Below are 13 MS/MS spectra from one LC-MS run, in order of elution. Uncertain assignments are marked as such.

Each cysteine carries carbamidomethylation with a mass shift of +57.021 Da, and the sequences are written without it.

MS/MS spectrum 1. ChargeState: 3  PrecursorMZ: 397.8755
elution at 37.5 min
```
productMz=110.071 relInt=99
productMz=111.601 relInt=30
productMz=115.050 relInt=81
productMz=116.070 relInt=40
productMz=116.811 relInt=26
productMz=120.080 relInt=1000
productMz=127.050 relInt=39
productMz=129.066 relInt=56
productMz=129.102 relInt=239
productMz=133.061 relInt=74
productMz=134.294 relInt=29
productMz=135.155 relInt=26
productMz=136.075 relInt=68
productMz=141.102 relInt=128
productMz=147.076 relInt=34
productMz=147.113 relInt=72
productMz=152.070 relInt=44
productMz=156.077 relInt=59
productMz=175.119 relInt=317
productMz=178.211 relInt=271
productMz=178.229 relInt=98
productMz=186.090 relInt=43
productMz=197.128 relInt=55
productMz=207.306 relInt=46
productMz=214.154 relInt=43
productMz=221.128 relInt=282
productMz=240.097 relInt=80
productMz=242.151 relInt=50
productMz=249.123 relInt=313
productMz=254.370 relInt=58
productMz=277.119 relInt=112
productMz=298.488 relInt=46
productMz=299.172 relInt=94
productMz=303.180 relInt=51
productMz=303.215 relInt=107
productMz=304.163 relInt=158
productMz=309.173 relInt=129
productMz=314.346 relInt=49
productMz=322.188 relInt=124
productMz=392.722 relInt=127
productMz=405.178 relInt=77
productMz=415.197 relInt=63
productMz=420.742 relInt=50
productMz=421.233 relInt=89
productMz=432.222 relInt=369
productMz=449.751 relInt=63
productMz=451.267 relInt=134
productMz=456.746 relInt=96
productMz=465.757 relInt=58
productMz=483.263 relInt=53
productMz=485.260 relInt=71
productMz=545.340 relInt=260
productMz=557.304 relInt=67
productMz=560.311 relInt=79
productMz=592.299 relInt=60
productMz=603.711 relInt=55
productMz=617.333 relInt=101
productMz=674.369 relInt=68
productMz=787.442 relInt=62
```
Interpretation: FEQLK(gg)QER
Estimated confidence: almost certain, 99%
What each peak is: 120.080 [imm. F] | 175.119 [y1] | 249.123 [a2] | 277.119 [b2] | 304.163 [y2] | 405.178 [b3] | 415.197 [y3-NH3] | 432.222 [y3] | 787.442 [y5]

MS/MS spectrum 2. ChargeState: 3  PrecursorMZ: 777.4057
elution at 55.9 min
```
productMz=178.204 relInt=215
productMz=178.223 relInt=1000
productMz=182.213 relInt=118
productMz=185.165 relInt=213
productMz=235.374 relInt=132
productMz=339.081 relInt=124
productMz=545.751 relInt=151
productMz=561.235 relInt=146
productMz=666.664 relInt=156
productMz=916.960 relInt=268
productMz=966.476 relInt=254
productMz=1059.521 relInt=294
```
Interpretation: VIWVK(gg)TPKPGYPSSEEPSSK
Estimated confidence: less likely, 25%
Runners-up: VIWVKTPKPGYPSSEEPSSK(gg), less likely, 20%; VIWVKTPK(gg)PGYPSSEEPSSK, less likely, 10%
What each peak is (first sequence): 185.165 [a2] | 916.960 [y16++] | 966.476 [y17++] | 1059.521 [y18++]

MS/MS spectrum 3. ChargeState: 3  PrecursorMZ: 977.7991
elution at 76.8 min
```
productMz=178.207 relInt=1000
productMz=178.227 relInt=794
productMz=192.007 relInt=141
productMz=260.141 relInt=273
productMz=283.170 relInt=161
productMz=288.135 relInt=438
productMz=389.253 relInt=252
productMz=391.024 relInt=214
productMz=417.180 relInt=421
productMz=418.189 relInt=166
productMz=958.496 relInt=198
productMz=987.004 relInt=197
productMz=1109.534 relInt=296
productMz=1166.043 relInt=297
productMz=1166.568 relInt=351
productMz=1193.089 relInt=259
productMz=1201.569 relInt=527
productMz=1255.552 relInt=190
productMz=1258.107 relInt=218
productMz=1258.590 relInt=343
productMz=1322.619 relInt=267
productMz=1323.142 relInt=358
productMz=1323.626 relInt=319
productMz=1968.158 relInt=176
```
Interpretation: TWELANNMQEAQSIDEIYKYDK(gg)K
Estimated confidence: more likely than not, 80%
What each peak is: 260.141 [a2] | 288.135 [b2] | 389.253 [y2] | 417.180 [b3] | 958.496 [y6] | 1166.043 [y18++] | 1201.569 [y19++] | 1258.107 [y20++] | 1322.619 [y21++]

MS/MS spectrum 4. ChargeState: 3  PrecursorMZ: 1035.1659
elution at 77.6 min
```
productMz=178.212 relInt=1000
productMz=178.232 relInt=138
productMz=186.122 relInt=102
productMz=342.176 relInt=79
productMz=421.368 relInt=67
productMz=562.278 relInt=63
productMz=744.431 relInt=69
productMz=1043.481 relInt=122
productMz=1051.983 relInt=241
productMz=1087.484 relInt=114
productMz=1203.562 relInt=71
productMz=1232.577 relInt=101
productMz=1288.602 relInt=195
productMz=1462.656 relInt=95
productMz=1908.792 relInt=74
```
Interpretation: NVQSVITTSAPNK(gg)GMEEGEDNLLCNLR
Estimated confidence: about even, 60%
What each peak is: 186.122 [a2] | 342.176 [b3] | 562.278 [y4] | 1043.481 [y17-NH3++] | 1051.983 [y17++] | 1087.484 [y18++] | 1203.562 [y10] | 1288.602 [y22++]

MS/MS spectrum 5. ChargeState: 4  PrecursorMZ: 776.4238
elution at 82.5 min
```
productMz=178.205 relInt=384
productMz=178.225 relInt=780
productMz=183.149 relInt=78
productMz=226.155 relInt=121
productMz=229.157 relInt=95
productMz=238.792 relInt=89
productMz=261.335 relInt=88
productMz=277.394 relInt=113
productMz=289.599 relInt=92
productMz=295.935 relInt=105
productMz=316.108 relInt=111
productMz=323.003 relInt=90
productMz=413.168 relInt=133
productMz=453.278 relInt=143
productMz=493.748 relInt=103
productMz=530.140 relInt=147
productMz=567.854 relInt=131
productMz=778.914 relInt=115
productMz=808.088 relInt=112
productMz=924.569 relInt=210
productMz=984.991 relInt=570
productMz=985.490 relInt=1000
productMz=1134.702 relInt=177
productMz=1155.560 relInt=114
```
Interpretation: KPFPLVK(gg)PLPGEEPLFTIPHTQEAFR
Estimated confidence: about even, 45%
Runners-up: K(gg)PFPLVKPLPGEEPLFTIPHTQEAFR, less likely, 15%
What each peak is (first sequence): 226.155 [b2] | 413.168 [internal PGEE] | 453.278 [internal K(gg)PL] | 567.854 [b9++] | 778.914 [y13++] | 924.569 [b7] | 984.991 [y17++] | 985.490 [y8] | 1134.702 [b9]

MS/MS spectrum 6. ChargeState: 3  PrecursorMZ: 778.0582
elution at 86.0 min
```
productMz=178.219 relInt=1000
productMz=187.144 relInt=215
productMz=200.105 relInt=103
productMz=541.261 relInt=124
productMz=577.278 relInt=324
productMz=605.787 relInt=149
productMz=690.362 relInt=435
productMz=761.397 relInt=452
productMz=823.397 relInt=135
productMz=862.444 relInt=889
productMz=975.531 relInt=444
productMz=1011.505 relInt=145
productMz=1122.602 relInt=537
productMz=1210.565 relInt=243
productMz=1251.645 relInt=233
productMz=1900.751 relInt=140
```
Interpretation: AQK(gg)IDPENAEFLTALCELR
Estimated confidence: highly likely, 90%
What each peak is: 200.105 [b2] | 541.261 [b9++] | 577.278 [y4] | 605.787 [b10++] | 690.362 [y5] | 761.397 [y6] | 823.397 [y14-NH3++] | 862.444 [y7] | 975.531 [y8] | 1122.602 [y9] | 1210.565 [b10] | 1251.645 [y10]

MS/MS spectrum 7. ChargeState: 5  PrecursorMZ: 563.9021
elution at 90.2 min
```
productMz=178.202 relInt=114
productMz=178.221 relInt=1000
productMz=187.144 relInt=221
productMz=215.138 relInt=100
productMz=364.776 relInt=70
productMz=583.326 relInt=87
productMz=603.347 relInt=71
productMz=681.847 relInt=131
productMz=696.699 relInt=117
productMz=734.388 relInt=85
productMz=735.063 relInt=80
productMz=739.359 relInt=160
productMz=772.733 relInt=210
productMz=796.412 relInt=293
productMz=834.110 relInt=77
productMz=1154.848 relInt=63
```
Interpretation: LTTLADLFRPPIDLMHK(gg)GSFETAK
Estimated confidence: more likely than not, 80%
Runners-up: LTTLADLFRPPIDLMHKGSFETAK(gg), less likely, 10%
What each peak is (first sequence): 187.144 [a2] | 215.138 [b2] | 681.847 [y11++] | 696.699 [y17+++] | 734.388 [y18+++] | 739.359 [y7] | 772.733 [y19+++] | 796.412 [y20+++] | 834.110 [y21+++]

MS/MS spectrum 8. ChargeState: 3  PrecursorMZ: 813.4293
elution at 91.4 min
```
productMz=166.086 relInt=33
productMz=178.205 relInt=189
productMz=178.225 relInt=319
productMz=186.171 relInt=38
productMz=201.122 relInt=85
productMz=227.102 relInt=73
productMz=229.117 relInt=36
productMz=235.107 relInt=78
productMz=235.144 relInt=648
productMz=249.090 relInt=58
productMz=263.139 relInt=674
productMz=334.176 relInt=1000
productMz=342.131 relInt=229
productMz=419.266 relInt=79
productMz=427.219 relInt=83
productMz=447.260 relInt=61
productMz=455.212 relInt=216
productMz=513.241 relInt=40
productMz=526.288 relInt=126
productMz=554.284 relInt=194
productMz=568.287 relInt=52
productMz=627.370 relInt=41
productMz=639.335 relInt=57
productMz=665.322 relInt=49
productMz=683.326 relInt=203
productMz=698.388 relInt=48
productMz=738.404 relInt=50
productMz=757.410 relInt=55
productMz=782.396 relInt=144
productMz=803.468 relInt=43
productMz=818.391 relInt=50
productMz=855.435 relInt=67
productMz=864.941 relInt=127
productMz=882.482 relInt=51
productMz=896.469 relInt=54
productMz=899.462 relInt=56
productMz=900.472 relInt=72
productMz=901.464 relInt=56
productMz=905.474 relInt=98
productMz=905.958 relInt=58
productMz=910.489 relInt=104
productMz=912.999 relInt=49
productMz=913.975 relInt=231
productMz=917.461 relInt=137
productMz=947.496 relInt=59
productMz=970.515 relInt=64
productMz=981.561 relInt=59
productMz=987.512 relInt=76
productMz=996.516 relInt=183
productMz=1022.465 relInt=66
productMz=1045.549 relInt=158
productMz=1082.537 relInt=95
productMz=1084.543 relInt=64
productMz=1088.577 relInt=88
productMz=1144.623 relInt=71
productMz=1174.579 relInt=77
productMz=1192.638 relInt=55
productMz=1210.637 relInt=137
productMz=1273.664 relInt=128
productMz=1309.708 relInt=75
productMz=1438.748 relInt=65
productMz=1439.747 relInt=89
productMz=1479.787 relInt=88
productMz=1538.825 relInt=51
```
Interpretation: VYALQPLDHEELELLQFQPR
Estimated confidence: highly likely, 90%
What each peak is: 235.144 [a2] | 263.139 [b2] | 334.176 [b3] | 419.266 [a4] | 447.260 [b4] | 900.472 [b8] | 987.512 [y16-H2O++] | 996.516 [y16++] | 1088.577 [y18++]

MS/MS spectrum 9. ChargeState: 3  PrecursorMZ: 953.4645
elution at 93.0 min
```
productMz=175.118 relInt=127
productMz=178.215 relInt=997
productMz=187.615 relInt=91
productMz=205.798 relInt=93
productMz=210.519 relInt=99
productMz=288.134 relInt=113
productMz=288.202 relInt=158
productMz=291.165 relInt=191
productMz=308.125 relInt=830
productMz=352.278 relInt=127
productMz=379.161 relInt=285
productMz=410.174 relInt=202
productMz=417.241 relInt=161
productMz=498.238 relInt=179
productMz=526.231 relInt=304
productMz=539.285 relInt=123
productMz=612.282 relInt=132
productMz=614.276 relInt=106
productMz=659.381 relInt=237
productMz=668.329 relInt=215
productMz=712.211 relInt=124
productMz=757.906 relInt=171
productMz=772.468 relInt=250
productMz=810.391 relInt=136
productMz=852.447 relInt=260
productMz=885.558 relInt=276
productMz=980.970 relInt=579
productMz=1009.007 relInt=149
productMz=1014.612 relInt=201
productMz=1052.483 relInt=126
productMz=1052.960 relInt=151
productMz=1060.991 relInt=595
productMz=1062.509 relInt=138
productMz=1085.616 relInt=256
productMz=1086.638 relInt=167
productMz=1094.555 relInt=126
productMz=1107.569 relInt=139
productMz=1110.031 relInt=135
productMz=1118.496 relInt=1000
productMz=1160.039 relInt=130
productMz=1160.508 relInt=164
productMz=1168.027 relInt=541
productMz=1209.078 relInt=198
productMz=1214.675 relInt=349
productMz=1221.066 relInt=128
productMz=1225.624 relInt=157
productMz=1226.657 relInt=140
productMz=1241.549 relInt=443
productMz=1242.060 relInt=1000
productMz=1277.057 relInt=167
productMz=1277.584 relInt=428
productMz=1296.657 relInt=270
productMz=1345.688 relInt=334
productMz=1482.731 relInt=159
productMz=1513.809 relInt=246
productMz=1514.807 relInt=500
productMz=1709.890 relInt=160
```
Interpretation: GVEGTWVDICNNPAMEAEILK(gg)EIR
Estimated confidence: highly likely, 90%
What each peak is: 175.118 [y1] | 288.202 [y2] | 417.241 [y3] | 612.282 [b6-H2O] | 659.381 [y4] | 772.468 [y5] | 885.558 [y6] | 1014.612 [y7] | 1085.616 [y8] | 1214.675 [y9] | 1277.584 [b22-NH3++] | 1345.688 [y10] | 1513.809 [y12]

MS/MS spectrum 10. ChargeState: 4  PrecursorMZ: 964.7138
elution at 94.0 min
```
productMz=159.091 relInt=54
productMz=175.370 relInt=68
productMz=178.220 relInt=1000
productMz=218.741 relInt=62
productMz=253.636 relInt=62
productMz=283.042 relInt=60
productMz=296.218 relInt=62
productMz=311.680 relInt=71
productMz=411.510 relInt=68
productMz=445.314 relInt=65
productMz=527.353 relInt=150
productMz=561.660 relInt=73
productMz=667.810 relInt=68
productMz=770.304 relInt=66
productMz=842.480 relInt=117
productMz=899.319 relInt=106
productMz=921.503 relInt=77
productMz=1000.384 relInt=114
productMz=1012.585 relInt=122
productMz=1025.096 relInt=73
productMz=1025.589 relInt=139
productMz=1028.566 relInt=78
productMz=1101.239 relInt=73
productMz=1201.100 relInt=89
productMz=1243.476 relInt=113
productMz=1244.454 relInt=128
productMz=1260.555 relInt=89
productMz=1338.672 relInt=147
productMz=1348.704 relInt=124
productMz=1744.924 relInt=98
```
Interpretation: HTQENCETWGVNGETGTLVDMK(gg)ELGIWEPLAVK
Estimated confidence: highly likely, 90%
What each peak is: 159.091 [imm. W] | 527.353 [y5] | 842.480 [y7] | 899.319 [b7] | 921.503 [y15++] | 1000.384 [b8] | 1012.585 [y9] | 1028.566 [y17++] | 1243.476 [b10]

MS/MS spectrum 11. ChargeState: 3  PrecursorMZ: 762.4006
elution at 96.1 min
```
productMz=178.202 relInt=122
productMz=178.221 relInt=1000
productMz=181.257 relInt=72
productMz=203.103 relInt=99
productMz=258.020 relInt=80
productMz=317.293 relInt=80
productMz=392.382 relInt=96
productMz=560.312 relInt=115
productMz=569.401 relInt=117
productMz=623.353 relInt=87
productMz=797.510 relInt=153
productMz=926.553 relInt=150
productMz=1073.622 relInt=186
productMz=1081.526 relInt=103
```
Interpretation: K(gg)ANITFEYMFEEVPIVIK
Estimated confidence: highly likely, 90%
What each peak is: 569.401 [y5] | 797.510 [y7] | 926.553 [y8] | 1073.622 [y9] | 1081.526 [b8]

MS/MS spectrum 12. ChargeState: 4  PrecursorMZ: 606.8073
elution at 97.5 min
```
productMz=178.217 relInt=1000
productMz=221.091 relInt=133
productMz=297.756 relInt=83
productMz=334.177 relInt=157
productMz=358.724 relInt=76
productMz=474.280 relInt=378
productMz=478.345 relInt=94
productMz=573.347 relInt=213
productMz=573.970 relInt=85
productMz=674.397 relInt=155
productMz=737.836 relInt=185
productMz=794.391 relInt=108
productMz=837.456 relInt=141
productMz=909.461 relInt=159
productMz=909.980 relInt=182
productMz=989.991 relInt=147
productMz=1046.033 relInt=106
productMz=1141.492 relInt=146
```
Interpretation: YGIICMEDLIHEIYTVGK(gg)R
Estimated confidence: highly likely, 90%
What each peak is: 221.091 [b2] | 334.177 [b3] | 474.280 [y3] | 573.347 [y4] | 674.397 [y5] | 737.836 [b12++] | 794.391 [b13++] | 837.456 [y6] | 909.461 [y14++] | 1046.033 [y16++]

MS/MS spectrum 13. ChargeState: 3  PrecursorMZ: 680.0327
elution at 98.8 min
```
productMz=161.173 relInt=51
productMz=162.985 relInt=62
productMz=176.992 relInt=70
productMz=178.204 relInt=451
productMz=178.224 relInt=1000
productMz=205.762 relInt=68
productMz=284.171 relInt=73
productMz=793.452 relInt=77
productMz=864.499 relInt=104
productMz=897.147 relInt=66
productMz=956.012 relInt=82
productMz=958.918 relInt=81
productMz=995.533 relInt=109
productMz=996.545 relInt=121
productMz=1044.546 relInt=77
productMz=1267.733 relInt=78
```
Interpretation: GALDMLTK(gg)VMALELGPHK
Estimated confidence: about even, 60%
What each peak is: 284.171 [y2] | 793.452 [y7] | 864.499 [y8] | 995.533 [y9]

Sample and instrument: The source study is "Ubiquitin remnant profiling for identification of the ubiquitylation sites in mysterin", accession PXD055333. The specimen is from Homo sapiens. The study maps ubiquitylation sites in the ubiquitin ligase mysterin by ubiquitin remnant (K-ε-GG) profiling. HEK293T cells transiently expressed FLAG-tagged wild-type mysterin or its RING finger, RZ finger, ATPase, or combined mutants, or an empty mock control, each in duplicate. The sample: strain: HEK293T; material: cells; genotype: mysterin wild type overexpression; extract: K-ε-GG ubiquitin remnant peptide enrichment. Digestion of the proteins employed trypsin. Acquisition details: instrument Orbitrap Fusion Lumos, fragmentation HCD.